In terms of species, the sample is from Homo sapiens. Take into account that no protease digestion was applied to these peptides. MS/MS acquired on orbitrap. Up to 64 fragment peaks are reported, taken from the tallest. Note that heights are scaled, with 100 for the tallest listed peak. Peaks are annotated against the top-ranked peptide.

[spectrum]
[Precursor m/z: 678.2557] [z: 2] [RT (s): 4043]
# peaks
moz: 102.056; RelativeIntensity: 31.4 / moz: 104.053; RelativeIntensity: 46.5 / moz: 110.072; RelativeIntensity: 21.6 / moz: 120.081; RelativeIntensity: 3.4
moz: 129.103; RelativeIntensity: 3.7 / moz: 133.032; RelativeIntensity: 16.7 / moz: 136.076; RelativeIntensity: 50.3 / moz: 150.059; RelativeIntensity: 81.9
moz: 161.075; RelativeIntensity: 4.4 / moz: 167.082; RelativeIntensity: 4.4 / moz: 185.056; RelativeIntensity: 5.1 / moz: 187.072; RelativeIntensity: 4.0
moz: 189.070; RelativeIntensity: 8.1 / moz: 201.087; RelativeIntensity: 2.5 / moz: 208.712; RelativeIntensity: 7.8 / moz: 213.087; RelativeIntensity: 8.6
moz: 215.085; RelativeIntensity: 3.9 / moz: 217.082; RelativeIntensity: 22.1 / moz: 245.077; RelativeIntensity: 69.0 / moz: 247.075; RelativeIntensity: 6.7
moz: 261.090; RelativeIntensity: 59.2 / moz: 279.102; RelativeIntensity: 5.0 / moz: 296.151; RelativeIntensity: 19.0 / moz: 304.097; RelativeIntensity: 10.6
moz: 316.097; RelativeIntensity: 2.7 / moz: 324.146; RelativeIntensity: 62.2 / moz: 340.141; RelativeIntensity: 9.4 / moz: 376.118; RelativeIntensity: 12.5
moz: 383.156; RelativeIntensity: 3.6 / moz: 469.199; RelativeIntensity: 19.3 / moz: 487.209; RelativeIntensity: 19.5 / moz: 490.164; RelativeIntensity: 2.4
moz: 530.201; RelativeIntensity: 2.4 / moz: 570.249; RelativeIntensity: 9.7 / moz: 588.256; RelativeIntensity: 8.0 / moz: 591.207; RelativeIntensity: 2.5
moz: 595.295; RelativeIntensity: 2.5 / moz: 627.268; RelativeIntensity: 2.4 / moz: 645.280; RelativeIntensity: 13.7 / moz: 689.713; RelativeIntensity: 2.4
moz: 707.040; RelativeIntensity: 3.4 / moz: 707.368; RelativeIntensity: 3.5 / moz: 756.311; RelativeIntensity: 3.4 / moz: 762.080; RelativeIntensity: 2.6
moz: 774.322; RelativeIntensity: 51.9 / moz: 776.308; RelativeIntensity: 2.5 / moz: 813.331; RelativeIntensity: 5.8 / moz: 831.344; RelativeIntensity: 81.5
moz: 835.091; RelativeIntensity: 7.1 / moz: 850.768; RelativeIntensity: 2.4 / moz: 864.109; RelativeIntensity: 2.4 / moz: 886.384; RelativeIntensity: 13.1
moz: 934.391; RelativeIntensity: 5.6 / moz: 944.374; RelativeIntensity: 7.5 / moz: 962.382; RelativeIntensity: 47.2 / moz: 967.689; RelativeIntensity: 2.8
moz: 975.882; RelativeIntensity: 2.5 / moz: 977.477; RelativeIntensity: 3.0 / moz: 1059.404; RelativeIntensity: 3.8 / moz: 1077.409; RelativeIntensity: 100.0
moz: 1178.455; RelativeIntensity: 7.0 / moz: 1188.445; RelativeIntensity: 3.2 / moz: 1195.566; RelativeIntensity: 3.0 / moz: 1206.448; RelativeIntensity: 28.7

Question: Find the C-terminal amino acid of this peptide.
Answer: M, methionine.

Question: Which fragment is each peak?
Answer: y(1) = 150.059; y(2) = 279.102; b(2) = 324.146; b(3) = 487.209; b(4) = 588.256; b(5) = 645.280; b(6) = 774.322; b(7) = 831.344; b(8) = 962.382; b(9) = 1077.409; b(10) = 1206.448; y(2)-H2O = 261.090; y(3)-H2O = 376.118; b(3)-H2O = 469.199; b(4)-H2O = 570.249; b(5)-H2O = 627.268; b(6)-H2O = 756.311; b(7)-H2O = 813.331; b(8)-H2O = 944.374; b(9)-H2O = 1059.404; b(9)-H2O(2+) = 530.201; b(10)-H2O = 1188.445; a(2) = 296.151; a(8) = 934.391; a(10) = 1178.455; internal-GM-CO = 161.075; internal-GE = 187.072; internal-GM = 189.070; internal-DE-CO = 217.082; internal-DE = 245.077; internal-MD = 247.075; internal-GMD = 304.097; imm(E) = 102.056; imm(M) = 104.053; imm(H) = 110.072; imm(Y) = 136.076

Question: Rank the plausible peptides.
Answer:
- HWYTGEGMDEM [very high, 99%]

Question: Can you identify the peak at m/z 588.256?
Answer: Ion: b(4). m/z: 588.256. Corresponds to the first 4 residues (HWYT), charge 1+.

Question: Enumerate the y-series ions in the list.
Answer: y1 and y2.